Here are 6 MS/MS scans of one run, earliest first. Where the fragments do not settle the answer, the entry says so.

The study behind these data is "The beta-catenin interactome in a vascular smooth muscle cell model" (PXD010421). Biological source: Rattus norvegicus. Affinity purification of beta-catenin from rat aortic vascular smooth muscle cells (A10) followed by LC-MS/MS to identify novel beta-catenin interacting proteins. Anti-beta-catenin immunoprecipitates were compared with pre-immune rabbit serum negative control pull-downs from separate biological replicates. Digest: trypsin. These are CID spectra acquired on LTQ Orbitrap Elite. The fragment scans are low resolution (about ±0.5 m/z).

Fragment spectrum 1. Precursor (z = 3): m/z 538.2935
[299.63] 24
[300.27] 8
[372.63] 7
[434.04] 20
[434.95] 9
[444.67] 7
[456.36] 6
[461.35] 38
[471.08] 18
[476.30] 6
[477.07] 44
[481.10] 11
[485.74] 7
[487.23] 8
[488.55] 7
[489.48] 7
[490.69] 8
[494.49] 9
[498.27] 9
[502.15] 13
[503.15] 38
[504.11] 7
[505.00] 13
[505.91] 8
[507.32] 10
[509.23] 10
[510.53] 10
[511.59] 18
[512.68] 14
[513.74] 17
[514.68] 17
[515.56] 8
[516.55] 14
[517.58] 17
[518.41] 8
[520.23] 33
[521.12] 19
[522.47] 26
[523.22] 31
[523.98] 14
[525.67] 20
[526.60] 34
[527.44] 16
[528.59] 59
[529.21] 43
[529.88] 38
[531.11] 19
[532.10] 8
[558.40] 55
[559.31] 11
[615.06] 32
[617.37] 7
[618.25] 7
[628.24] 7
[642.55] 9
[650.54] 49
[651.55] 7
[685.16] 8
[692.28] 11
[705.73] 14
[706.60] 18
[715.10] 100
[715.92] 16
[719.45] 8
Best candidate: AIEALHGH[Carbamidomethyl]ELRPGR
Confidence: tentative
Next best: AIEALH[Carbamidomethyl]GHELRPGR (speculative); AIEALHGHE[Carbamidomethyl]LRPGR (speculative)
Same sequence; the site is what is uncertain.
Observed mass: 1611.859 Da
Peak annotations (best match):
[299.63] 24 <none>
[300.27] 8 <none>
[372.63] 7 <none>
[434.04] 20 <none>
[434.95] 9 <none>
[444.67] 7 <none>
[456.36] 6 <none>
[461.35] 38 <y7^2>
[471.08] 18 <none>
[476.30] 6 <none>
[477.07] 44 <y12^3>
[481.10] 11 <none>
[485.74] 7 <none>
[487.23] 8 <none>
[488.55] 7 <none>
[489.48] 7 <none>
[490.69] 8 <none>
[494.49] 9 <none>
[498.27] 9 <b5>
[502.15] 13 <none>
[503.15] 38 <none>
[504.11] 7 <none>
[505.00] 13 <none>
[505.91] 8 <none>
[507.32] 10 <none>
[509.23] 10 <none>
[510.53] 10 <none>
[511.59] 18 <none>
[512.68] 14 <none>
[513.74] 17 <none>
[514.68] 17 <none>
[515.56] 8 <none>
[516.55] 14 <none>
[517.58] 17 <none>
[518.41] 8 <none>
[520.23] 33 <none>
[521.12] 19 <none>
[522.47] 26 <none>
[523.22] 31 <none>
[523.98] 14 <none>
[525.67] 20 <none>
[526.60] 34 <none>
[527.44] 16 <none>
[528.59] 59 <none>
[529.21] 43 <none>
[529.88] 38 <none>
[531.11] 19 <none>
[532.10] 8 <none>
[558.40] 55 <y9^2>
[559.31] 11 <none>
[615.06] 32 <y10^2>
[617.37] 7 <b6-18>
[618.25] 7 <none>
[628.24] 7 <none>
[642.55] 9 <none>
[650.54] 49 <y11^2>
[651.55] 7 <none>
[685.16] 8 <none>
[692.28] 11 <b7>
[705.73] 14 <none>
[706.60] 18 <none>
[715.10] 100 <y12^2>
[715.92] 16 <none>
[719.45] 8 <none>

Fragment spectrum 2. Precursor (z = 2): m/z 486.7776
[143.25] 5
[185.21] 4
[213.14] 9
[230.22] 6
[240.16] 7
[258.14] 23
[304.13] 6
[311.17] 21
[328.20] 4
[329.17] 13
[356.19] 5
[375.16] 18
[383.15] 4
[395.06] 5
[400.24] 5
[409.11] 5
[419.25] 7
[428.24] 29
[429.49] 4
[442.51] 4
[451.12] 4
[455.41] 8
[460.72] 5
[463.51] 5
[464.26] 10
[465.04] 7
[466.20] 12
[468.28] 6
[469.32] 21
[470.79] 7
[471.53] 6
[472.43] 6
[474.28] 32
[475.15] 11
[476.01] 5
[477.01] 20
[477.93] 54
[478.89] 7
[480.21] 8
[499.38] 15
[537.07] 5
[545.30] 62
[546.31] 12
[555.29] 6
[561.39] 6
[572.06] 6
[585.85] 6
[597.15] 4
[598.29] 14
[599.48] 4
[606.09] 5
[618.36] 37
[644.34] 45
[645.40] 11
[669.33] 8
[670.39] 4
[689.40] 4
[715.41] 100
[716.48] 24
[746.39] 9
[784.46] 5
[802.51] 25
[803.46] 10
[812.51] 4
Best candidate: [Carbamidomethyl]-ISAVAVAER
Confidence: good
Mods: carbamidomethylation on the N-terminus; Elemental formula: C41H73N13O14; Monoisotopic mass: 971.5400 Da; Observed mass: 971.541 Da
Peak annotations:
[143.25] 5 <none>
[185.21] 4 <none>
[213.14] 9 <none>
[230.22] 6 <a2>
[240.16] 7 <b2-18>
[258.14] 23 <b2>
[304.13] 6 <y2>
[311.17] 21 <b3-18>
[328.20] 4 <none>
[329.17] 13 <b3>
[356.19] 5 <none>
[375.16] 18 <y3>
[383.15] 4 <none>
[395.06] 5 <none>
[400.24] 5 <a4>
[409.11] 5 <none>
[419.25] 7 <none>
[428.24] 29 <b4>
[429.49] 4 <none>
[442.51] 4 <none>
[451.12] 4 <none>
[455.41] 8 <none>
[460.72] 5 <none>
[463.51] 5 <none>
[464.26] 10 <none>
[465.04] 7 <none>
[466.20] 12 <none>
[468.28] 6 <none>
[469.32] 21 <none>
[470.79] 7 <none>
[471.53] 6 <none>
[472.43] 6 <none>
[474.28] 32 <y4>
[475.15] 11 <y4+i>
[476.01] 5 <none>
[477.01] 20 <none>
[477.93] 54 <precursor-18^2>
[478.89] 7 <none>
[480.21] 8 <none>
[499.38] 15 <b5>
[537.07] 5 <none>
[545.30] 62 <y5>
[546.31] 12 <y5+i>
[555.29] 6 <none>
[561.39] 6 <none>
[572.06] 6 <none>
[585.85] 6 <none>
[597.15] 4 <none>
[598.29] 14 <b6>
[599.48] 4 <b6+i>
[606.09] 5 <none>
[618.36] 37 <none>
[644.34] 45 <y6>
[645.40] 11 <y6+i>
[669.33] 8 <b7>
[670.39] 4 <b7+i>
[689.40] 4 <none>
[715.41] 100 <y7>
[716.48] 24 <y7+i>
[746.39] 9 <none>
[784.46] 5 <y8-18>
[802.51] 25 <y8>
[803.46] 10 <y8+i>
[812.51] 4 <none>

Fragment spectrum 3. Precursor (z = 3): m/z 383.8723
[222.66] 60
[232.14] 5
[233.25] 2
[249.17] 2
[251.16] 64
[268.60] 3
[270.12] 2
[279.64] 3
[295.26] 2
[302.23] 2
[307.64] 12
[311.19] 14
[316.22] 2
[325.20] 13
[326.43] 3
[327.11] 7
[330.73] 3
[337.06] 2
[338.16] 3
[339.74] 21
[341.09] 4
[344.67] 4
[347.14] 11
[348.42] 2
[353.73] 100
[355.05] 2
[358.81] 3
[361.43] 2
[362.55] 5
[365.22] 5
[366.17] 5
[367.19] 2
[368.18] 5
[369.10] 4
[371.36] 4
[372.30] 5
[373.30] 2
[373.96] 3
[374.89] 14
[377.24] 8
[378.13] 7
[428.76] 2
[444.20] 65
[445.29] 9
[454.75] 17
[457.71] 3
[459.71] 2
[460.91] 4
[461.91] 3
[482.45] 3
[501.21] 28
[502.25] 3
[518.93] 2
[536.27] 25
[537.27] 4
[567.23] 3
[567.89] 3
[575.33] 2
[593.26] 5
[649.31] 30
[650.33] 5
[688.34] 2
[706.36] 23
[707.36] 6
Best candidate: [Carbamidomethyl]-VHIEIGPDGR
Confidence: tentative
Next best: VH[Carbamidomethyl]IEIGPDGR (speculative)
Same sequence; the site is what is uncertain.
Observed mass: 1148.595 Da
Peak annotations (best match):
[222.66] 60 <y4^2>
[232.14] 5 <y2>
[233.25] 2 <none>
[249.17] 2 <none>
[251.16] 64 <y5^2>
[268.60] 3 <none>
[270.12] 2 <none>
[279.64] 3 <none>
[295.26] 2 <none>
[302.23] 2 <none>
[307.64] 12 <y6^2>
[311.19] 14 <none>
[316.22] 2 <none>
[325.20] 13 <b5^2>
[326.43] 3 <none>
[327.11] 7 <none>
[330.73] 3 <none>
[337.06] 2 <none>
[338.16] 3 <none>
[339.74] 21 <none>
[341.09] 4 <none>
[344.67] 4 <none>
[347.14] 11 <y3>
[348.42] 2 <none>
[353.73] 100 <b6^2>
[355.05] 2 <none>
[358.81] 3 <none>
[361.43] 2 <none>
[362.55] 5 <none>
[365.22] 5 <none>
[366.17] 5 <none>
[367.19] 2 <none>
[368.18] 5 <none>
[369.10] 4 <none>
[371.36] 4 <none>
[372.30] 5 <none>
[373.30] 2 <none>
[373.96] 3 <none>
[374.89] 14 <none>
[377.24] 8 <none>
[378.13] 7 <none>
[428.76] 2 <y8^2>
[444.20] 65 <y4>
[445.29] 9 <y4+i>
[454.75] 17 <none>
[457.71] 3 <none>
[459.71] 2 <none>
[460.91] 4 <none>
[461.91] 3 <none>
[482.45] 3 <none>
[501.21] 28 <y5>
[502.25] 3 <y5+i>
[518.93] 2 <none>
[536.27] 25 <b4>
[537.27] 4 <b4+i>
[567.23] 3 <none>
[567.89] 3 <none>
[575.33] 2 <none>
[593.26] 5 <none>
[649.31] 30 <b5>
[650.33] 5 <b5+i>
[688.34] 2 <none>
[706.36] 23 <b6>
[707.36] 6 <b6+i>

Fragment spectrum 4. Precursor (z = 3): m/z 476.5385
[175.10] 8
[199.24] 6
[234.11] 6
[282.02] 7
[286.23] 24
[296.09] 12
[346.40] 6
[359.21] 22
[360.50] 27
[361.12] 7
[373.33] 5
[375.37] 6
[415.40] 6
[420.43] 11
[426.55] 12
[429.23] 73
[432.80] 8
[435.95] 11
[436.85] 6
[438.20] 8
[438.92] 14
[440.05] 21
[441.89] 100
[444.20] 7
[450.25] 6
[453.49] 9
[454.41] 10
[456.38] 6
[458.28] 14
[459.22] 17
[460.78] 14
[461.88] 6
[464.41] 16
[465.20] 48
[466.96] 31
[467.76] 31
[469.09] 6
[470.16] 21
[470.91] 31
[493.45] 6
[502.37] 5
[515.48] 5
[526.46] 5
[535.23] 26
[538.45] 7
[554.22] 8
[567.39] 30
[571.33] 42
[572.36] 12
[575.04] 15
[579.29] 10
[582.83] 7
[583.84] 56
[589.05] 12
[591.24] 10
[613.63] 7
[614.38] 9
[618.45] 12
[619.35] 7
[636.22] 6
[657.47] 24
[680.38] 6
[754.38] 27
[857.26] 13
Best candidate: NFYQEHPDLAR with a calcium ion in place of two protons (+37.947 Da) (unlocalised)
Confidence: good
Observed mass: 1426.594 Da
Peak annotations:
[175.10] 8 <y1>
[199.24] 6 <none>
[234.11] 6 <a2>
[282.02] 7 <none>
[286.23] 24 <y5^2>
[296.09] 12 <none>
[346.40] 6 <none>
[359.21] 22 <y3>
[360.50] 27 <b5^2>
[361.12] 7 <none>
[373.33] 5 <none>
[375.37] 6 <none>
[415.40] 6 <none>
[420.43] 11 <none>
[426.55] 12 <none>
[429.23] 73 <b6^2>
[432.80] 8 <none>
[435.95] 11 <none>
[436.85] 6 <none>
[438.20] 8 <y7^2>
[438.92] 14 <none>
[440.05] 21 <none>
[441.89] 100 <none>
[444.20] 7 <none>
[450.25] 6 <none>
[453.49] 9 <none>
[454.41] 10 <none>
[456.38] 6 <none>
[458.28] 14 <none>
[459.22] 17 <none>
[460.78] 14 <none>
[461.88] 6 <none>
[464.41] 16 <none>
[465.20] 48 <none>
[466.96] 31 <none>
[467.76] 31 <none>
[469.09] 6 <none>
[470.16] 21 <none>
[470.91] 31 <precursor-18^3>
[493.45] 6 <none>
[502.37] 5 <y8^2>
[515.48] 5 <none>
[526.46] 5 <none>
[535.23] 26 <b8^2 or b4-18>
[538.45] 7 <none>
[554.22] 8 <none>
[567.39] 30 <none>
[571.33] 42 <y5>
[572.36] 12 <y5+i>
[575.04] 15 <none>
[579.29] 10 <none>
[582.83] 7 <none>
[583.84] 56 <y9^2>
[589.05] 12 <none>
[591.24] 10 <none>
[613.63] 7 <none>
[614.38] 9 <none>
[618.45] 12 <b10-18^2>
[619.35] 7 <none>
[636.22] 6 <none>
[657.47] 24 <y10^2>
[680.38] 6 <none>
[754.38] 27 <none>
[857.26] 13 <b6>

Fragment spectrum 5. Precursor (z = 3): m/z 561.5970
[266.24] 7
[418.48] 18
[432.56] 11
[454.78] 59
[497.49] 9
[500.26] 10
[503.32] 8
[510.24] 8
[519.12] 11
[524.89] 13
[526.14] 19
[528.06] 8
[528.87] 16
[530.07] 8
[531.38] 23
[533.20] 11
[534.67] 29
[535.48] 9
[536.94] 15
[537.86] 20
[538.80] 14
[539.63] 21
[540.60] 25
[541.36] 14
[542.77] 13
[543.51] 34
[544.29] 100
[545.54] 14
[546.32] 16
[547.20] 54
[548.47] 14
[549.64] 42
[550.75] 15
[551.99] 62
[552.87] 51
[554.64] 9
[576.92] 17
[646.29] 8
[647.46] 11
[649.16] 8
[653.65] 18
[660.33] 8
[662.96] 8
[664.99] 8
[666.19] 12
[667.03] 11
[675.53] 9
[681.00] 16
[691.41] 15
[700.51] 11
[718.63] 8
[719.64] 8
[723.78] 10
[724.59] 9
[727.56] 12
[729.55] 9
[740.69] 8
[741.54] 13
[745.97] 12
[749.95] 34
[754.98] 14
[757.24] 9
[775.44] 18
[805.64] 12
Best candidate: AIVIC[Carbamidomethyl]PTDEDLKDR + a calcium ion in place of two protons (+37.947 Da) (site open)
Confidence: tentative
Observed mass: 1681.769 Da
Peak annotations:
[266.24] 7 <none>
[418.48] 18 <none>
[432.56] 11 <none>
[454.78] 59 <b8^2>
[497.49] 9 <none>
[500.26] 10 <none>
[503.32] 8 <none>
[510.24] 8 <b9-18^2>
[519.12] 11 <none>
[524.89] 13 <none>
[526.14] 19 <none>
[528.06] 8 <none>
[528.87] 16 <none>
[530.07] 8 <none>
[531.38] 23 <y4>
[533.20] 11 <none>
[534.67] 29 <none>
[535.48] 9 <none>
[536.94] 15 <none>
[537.86] 20 <none>
[538.80] 14 <none>
[539.63] 21 <none>
[540.60] 25 <none>
[541.36] 14 <none>
[542.77] 13 <none>
[543.51] 34 <none>
[544.29] 100 <none>
[545.54] 14 <none>
[546.32] 16 <none>
[547.20] 54 <none>
[548.47] 14 <none>
[549.64] 42 <none>
[550.75] 15 <none>
[551.99] 62 <none>
[552.87] 51 <none>
[554.64] 9 <none>
[576.92] 17 <b10^2>
[646.29] 8 <y5>
[647.46] 11 <none>
[649.16] 8 <none>
[653.65] 18 <none>
[660.33] 8 <none>
[662.96] 8 <none>
[664.99] 8 <none>
[666.19] 12 <none>
[667.03] 11 <none>
[675.53] 9 <none>
[681.00] 16 <none>
[691.41] 15 <none>
[700.51] 11 <y11^2>
[718.63] 8 <none>
[719.64] 8 <none>
[723.78] 10 <none>
[724.59] 9 <none>
[727.56] 12 <none>
[729.55] 9 <none>
[740.69] 8 <none>
[741.54] 13 <none>
[745.97] 12 <none>
[749.95] 34 <y12^2>
[754.98] 14 <b13^2>
[757.24] 9 <none>
[775.44] 18 <y6>
[805.64] 12 <none>

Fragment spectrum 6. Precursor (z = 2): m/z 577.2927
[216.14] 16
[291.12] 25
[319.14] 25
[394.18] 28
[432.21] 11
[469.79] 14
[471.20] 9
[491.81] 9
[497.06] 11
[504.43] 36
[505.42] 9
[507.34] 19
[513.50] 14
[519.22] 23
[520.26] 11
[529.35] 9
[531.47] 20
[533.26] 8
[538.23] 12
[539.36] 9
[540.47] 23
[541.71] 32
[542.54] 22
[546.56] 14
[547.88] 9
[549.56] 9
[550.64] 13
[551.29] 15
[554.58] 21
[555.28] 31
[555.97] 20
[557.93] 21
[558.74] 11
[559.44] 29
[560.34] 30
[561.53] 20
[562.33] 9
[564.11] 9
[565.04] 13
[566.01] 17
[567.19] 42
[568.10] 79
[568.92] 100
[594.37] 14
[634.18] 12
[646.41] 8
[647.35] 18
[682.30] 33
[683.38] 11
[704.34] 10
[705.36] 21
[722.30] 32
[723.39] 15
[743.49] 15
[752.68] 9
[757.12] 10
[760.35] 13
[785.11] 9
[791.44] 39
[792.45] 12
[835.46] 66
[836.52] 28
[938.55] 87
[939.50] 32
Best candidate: [Carbamidomethyl]-NFIQYFHK
Confidence: fair
Observed mass: 1152.571 Da
Peak annotations:
[216.14] 16 <none>
[291.12] 25 <a2>
[319.14] 25 <b2>
[394.18] 28 <none>
[432.21] 11 <b3>
[469.79] 14 <none>
[471.20] 9 <none>
[491.81] 9 <y7^2>
[497.06] 11 <none>
[504.43] 36 <b7^2>
[505.42] 9 <none>
[507.34] 19 <none>
[513.50] 14 <none>
[519.22] 23 <none>
[520.26] 11 <none>
[529.35] 9 <none>
[531.47] 20 <none>
[533.26] 8 <none>
[538.23] 12 <none>
[539.36] 9 <none>
[540.47] 23 <none>
[541.71] 32 <none>
[542.54] 22 <none>
[546.56] 14 <none>
[547.88] 9 <none>
[549.56] 9 <none>
[550.64] 13 <none>
[551.29] 15 <none>
[554.58] 21 <none>
[555.28] 31 <none>
[555.97] 20 <none>
[557.93] 21 <none>
[558.74] 11 <none>
[559.44] 29 <none>
[560.34] 30 <b4>
[561.53] 20 <none>
[562.33] 9 <none>
[564.11] 9 <none>
[565.04] 13 <none>
[566.01] 17 <none>
[567.19] 42 <none>
[568.10] 79 <precursor-18^2>
[568.92] 100 <none>
[594.37] 14 <y4>
[634.18] 12 <none>
[646.41] 8 <none>
[647.35] 18 <none>
[682.30] 33 <none>
[683.38] 11 <none>
[704.34] 10 <none>
[705.36] 21 <b5-18 or y5-17>
[722.30] 32 <y5>
[723.39] 15 <none>
[743.49] 15 <none>
[752.68] 9 <none>
[757.12] 10 <none>
[760.35] 13 <none>
[785.11] 9 <none>
[791.44] 39 <none>
[792.45] 12 <none>
[835.46] 66 <y6>
[836.52] 28 <y6+i>
[938.55] 87 <none>
[939.50] 32 <none>